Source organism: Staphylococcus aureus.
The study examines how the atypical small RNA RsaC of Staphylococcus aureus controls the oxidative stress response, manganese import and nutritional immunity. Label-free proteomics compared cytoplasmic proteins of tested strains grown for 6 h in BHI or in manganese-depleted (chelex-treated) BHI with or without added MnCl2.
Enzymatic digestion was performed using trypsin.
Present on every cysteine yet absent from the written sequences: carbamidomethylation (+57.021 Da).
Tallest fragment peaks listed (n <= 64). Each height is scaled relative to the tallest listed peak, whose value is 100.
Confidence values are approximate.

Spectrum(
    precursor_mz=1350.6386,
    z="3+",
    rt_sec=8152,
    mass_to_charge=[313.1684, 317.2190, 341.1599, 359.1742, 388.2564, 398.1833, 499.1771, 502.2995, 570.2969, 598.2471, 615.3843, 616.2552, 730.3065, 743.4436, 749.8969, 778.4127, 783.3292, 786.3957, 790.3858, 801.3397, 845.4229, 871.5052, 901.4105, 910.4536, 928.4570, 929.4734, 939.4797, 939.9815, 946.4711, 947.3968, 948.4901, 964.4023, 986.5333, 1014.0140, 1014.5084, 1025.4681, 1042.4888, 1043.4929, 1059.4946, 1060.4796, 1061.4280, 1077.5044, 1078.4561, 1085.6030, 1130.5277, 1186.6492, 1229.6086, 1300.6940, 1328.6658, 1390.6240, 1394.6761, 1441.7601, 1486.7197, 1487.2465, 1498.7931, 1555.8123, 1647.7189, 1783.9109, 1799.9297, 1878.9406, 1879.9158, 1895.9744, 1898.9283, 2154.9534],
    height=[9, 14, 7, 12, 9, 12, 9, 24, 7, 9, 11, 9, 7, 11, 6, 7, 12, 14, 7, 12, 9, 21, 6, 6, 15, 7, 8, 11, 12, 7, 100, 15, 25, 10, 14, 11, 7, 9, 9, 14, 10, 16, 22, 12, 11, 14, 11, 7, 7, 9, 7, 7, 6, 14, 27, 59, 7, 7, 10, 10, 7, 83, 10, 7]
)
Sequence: ESN(deam)GQVNAYNPSGASGLFQTMPGWGPTNTVDQQINAAVK
P(correct): 0.95
Modifications: deamidation on N3 | Formula: C174H265N49O61S | Calculated mass: 4048.8861 Da | Mass error: +1.9 ppm | Neutral mass: 4048.894 Da | Stretches of unproven order: E1-V6, P11-S12, G13-L17, F18-T20, P22-W24, P26-T27, A37-K39
Peak annotations: 948.4901 (y18++) | 1895.9744 (y18) | 1555.8123 (y15) | 1498.7931 (y14) | 986.5333 (y9) | 502.2995 (y5) | 1078.4561 (b10) | 871.5052 (y8) | 964.4023 (b9) | 317.2190 (y3) | 1014.5084 (y19++ isotope) | 1186.6492 (y11) | 1085.6030 (y10) | 398.1833 (int. PGWG) | 783.3292 (b8-H2O) | 801.3397 (b8) | 743.4436 (y7) | 615.3843 (y6) | 939.9815 (y18-NH3++) | 1878.9406 (y18-NH3) | 1061.4280 (b10-NH3) | 1014.0140 (y19++) | 499.1771 (b5-H2O) | 388.2564 (y4) | 616.2552 (b6) | 598.2471 (b6-H2O) | 939.4797 (y18-H2O++) | 730.3065 (b7) | 778.4127 (y15++) | 1300.6940 (y12) | 341.1599 (int. PGW) | 1647.7189 (b17) | 2154.9534 (b21) | 1394.6761 (y27++) | 1486.7197 (y29++) | 749.8969 (y14++)